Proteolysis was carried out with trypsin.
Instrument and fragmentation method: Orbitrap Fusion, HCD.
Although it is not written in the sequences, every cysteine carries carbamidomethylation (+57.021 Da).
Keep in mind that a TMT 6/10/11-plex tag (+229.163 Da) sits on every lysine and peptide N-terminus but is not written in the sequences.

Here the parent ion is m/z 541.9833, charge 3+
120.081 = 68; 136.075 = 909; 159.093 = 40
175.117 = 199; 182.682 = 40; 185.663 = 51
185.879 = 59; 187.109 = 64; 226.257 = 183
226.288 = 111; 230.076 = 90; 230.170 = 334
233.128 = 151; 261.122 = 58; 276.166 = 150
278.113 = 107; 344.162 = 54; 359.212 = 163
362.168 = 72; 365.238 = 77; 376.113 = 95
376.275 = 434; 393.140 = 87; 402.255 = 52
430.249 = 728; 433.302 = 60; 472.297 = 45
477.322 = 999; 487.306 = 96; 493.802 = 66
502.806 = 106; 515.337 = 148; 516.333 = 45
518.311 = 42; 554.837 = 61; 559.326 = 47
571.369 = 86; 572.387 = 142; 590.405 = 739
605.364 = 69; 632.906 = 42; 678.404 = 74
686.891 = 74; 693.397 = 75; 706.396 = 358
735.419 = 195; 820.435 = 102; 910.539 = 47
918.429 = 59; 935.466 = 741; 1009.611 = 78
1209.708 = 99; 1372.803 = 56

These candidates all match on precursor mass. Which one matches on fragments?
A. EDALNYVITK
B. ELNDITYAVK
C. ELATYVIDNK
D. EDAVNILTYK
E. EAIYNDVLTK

EAIYNDVLTK, option E. Looking at matched b and y ions, we get 5 for A, 3 for B, 3 for C, 2 for D and 8 for E.

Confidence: firm, 99%
Labelled peaks: 477.32 [y_2], 136.08 [immonium Y], 935.47 [b_6], 590.41 [y_3], 430.25 [b_2], 376.28 [y_1], 706.40 [b_4], 230.17 [whole tag], 359.21 [b_1], 515.34 [a_3], 278.11 [internal YN], 820.44 [b_5], 230.08 [internal ND], 393.14 [internal YND], 678.40 [a_4], 402.26 [a_2]